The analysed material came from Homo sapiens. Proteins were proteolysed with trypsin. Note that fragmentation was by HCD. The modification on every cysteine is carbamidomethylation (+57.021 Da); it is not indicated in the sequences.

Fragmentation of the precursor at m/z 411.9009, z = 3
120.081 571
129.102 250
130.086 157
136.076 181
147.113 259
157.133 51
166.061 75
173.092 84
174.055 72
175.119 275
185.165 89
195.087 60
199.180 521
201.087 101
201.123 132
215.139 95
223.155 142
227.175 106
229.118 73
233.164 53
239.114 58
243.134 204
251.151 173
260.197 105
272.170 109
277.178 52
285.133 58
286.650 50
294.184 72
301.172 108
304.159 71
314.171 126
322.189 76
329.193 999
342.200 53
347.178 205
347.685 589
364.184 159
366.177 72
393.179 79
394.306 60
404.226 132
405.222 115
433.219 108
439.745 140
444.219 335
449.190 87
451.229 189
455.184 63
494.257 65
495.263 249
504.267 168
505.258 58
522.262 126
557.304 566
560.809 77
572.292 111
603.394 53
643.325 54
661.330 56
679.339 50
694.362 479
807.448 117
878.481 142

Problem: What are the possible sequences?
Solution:
  LLQ[Deamidated]ALHIDGPR: almost certain, 99%

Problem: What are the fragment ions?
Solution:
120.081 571 ?
129.102 250 ?
130.086 157 ?
136.076 181 ?
147.113 259 ?
157.133 51 ?
166.061 75 ?
173.092 84 internal Q[Deamidated]A-CO
174.055 72 ?
175.119 275 y1
185.165 89 ?
195.087 60 ?
199.180 521 a2
201.087 101 internal Q[Deamidated]A
201.123 132 internal ID-CO
215.139 95 internal LQ[Deamidated]-CO
223.155 142 internal LH-CO
227.175 106 b2
229.118 73 internal ID
233.164 53 ?
239.114 58 ?
243.134 204 internal LQ[Deamidated]
251.151 173 internal LH
260.197 105 ?
272.170 109 y2
277.178 52 ?
285.133 58 ?
286.650 50 ?
294.184 72 ?
301.172 108 ?
304.159 71 ?
314.171 126 internal LQ[Deamidated]A
322.189 76 internal ALH
329.193 999 y3
342.200 53 ?
347.178 205 ?
347.685 589 y6++
364.184 159 ?
366.177 72 internal HID
393.179 79 ?
394.306 60 ?
404.226 132 y7++
405.222 115 ?
433.219 108 ?
439.745 140 y8++
444.219 335 y4
449.190 87 ?
451.229 189 internal Q[Deamidated]ALH
455.184 63 ?
494.257 65 ?
495.263 249 y9-H2O++
504.267 168 y9++
505.258 58 ?
522.262 126 ?
557.304 566 y5
560.809 77 y10++
572.292 111 ?
603.394 53 ?
643.325 54 ?
661.330 56 ?
679.339 50 ?
694.362 479 y6
807.448 117 y7
878.481 142 y8